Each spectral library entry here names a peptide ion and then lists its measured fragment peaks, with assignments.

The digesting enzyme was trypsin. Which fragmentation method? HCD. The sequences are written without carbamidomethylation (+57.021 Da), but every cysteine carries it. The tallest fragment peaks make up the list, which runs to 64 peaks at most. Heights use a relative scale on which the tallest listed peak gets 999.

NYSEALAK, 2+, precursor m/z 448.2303
146.060 216
147.113 321 y1
149.023 287
159.076 39
167.055 72
175.119 35
185.128 69 int AL
187.108 26
188.071 99
191.081 118
197.129 38
200.139 91 y2-H2O
201.087 64 int EA
201.124 35 y2-NH3
204.134 28
205.097 123
217.082 214 int SE
218.129 27
218.150 532 y2
223.063 27
224.064 31
225.048 32
228.098 29
233.092 333
246.156 100
250.119 990 a2
256.164 29 int ALA
261.087 207 b2-NH3
270.108 29 int SEA-H2O
271.071 79
278.114 102 b2
288.119 504 int SEA
296.161 39 int EAL-H2O
314.170 30 int EAL
331.093 85
331.234 289 y3
360.028 134
361.026 278
362.026 322
363.022 112
373.207 57
378.183 70
390.130 67
396.701 32
401.203 125 int SEAL
402.271 341 y4
418.123 36
431.203 217
454.229 39
461.164 73
472.244 38
489.163 67
513.304 129 y5-H2O
531.177 94
531.313 311 y5
579.270 58
600.338 34 y6-H2O
618.242 28
618.345 999 y6
644.263 30
650.304 32
721.348 57
781.401 129
791.391 129
Match confidence: 99%

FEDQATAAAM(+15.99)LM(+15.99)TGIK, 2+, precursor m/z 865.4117
160.753 111
175.119 151
220.973 120
227.567 121
244.092 356 int DQ
249.123 771 a2
277.118 858 b2
283.140 140
315.129 189 int DQA
392.146 717 b3
418.268 337 y4
439.277 141
461.372 156
520.206 241 b4
546.221 240
549.300 328
628.332 171
825.427 228 y7
832.458 286 y8-CH4SO
839.498 593
896.458 331 y8
903.498 900 y9-CH4SO
938.028 214
967.501 923 y9
974.537 799 y10-CH4SO
975.522 185
1011.588 271
1038.537 308 y10
1075.574 999
1139.572 877 y11
1146.609 364
1211.632 250
1748.609 269
Match confidence: 99%

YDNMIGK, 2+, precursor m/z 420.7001
147.044 30
147.112 207 y1
149.023 177
162.091 20
167.053 228
169.097 15
170.092 67
173.128 20
185.056 28
186.124 214 y2-H2O
187.107 75 y2-NH3
187.123 14
202.081 21 int DN-CO
204.134 975 y2
207.112 112
212.066 32
213.049 14
217.136 76 int MI-CO
218.078 19
218.095 176 int NM-CO
229.064 27
230.077 796 int DN
233.092 439
234.075 16
235.894 13
245.132 30 int MI
246.090 240 int NM
248.160 17
249.158 15
251.102 421 a2
268.093 15
279.097 279 b2
288.712 14
300.137 15
316.096 40
317.218 600 y3
327.203 21
333.123 136
344.088 62
357.648 16
359.174 155 int NMI
361.117 697 int DNM
363.711 30
375.129 60 b3-H2O
383.230 32
393.139 282 b3
403.672 24
412.185 69 prec-NH3 2+
429.180 33
430.177 24
431.155 29
448.184 77
448.260 215 y4
474.201 66 int DNMI
486.202 27
545.276 92 y5-NH3
562.301 469 y5
594.297 24
612.303 28
629.326 125
659.321 39 y6-H2O
660.303 195 y6-NH3
677.327 999 y6
726.374 36
Match confidence: 99%

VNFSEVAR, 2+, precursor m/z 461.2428
143.117 16
147.112 52
158.092 55 y1-NH3
167.055 20
168.077 54
169.097 196
173.128 61
175.119 241 y1
183.149 22
186.124 100 a2
197.092 233 b2-NH3
201.123 39
207.112 17 int FS-CO
214.097 15
214.118 391 b2
215.139 34
217.081 43 int SE
217.098 36 int FS-H2O
229.131 69 y2-NH3
234.123 115 int NF-CO
235.107 18 int FS
246.156 83 y2
262.119 38 int NF
266.160 19
281.160 41
284.172 40
316.163 46
328.197 22 y3-NH3
332.122 19
345.224 220 y3
346.142 64 int FSE-H2O
359.027 227
360.743 67
361.186 24 b3
364.150 46 int FSE
386.169 18
387.188 16 int SEVA
394.683 55
403.200 44
413.184 37
429.090 67
456.258 39 y4-H2O
474.267 349 y4
510.342 16
543.288 22 y5-H2O
544.273 17 y5-NH3
549.274 19
561.298 726 y5
615.380 76
623.419 20
679.376 21
690.359 49 y6-H2O
708.365 999 y6
718.356 28
720.478 49
728.463 21
763.393 49
787.374 18
788.370 38
804.398 21 y7-H2O
805.383 256 y7-NH3
822.408 468 y7
822.556 18
833.384 19
Match confidence: 99%

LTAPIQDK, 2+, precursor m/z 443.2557
141.102 46 int AP-CO
142.122 187
145.097 51 int TA-CO
147.112 73 y1
152.107 105
155.045 22
169.097 60 int AP
169.133 56
172.071 24
173.092 25 int TA
175.119 69
183.149 137 int PI-CO
187.127 19
187.144 427 a2
187.161 17
197.128 639 b2-H2O
199.181 42
201.123 54
211.144 72 int PI
215.139 205 b2
218.150 83
223.143 20
226.082 18
227.174 19
229.117 46
244.092 25 int QD
256.107 21
262.140 96 y2
268.165 172 b3-H2O
274.119 42
282.181 21 int API
300.671 284 y5 2+
313.130 55
321.154 22
331.139 125
336.190 17 y6 2+
338.182 23
339.202 197 int PIQ
362.166 17
372.188 213 y3-H2O
373.170 239 y3-NH3
390.197 296 y3
410.240 75 int APIQ
439.232 113
454.230 207 int PIQD
472.241 51
492.251 22
503.283 178 y4
510.266 264
525.266 91
544.286 103
582.325 46 y5-H2O
583.312 23 y5-NH3
590.290 44
600.334 999 y5
653.360 53 y6-H2O
654.355 26
657.342 56
671.372 702 y6
703.363 17
714.352 110
755.418 22
772.417 301 y7
782.404 71
Match confidence: 99%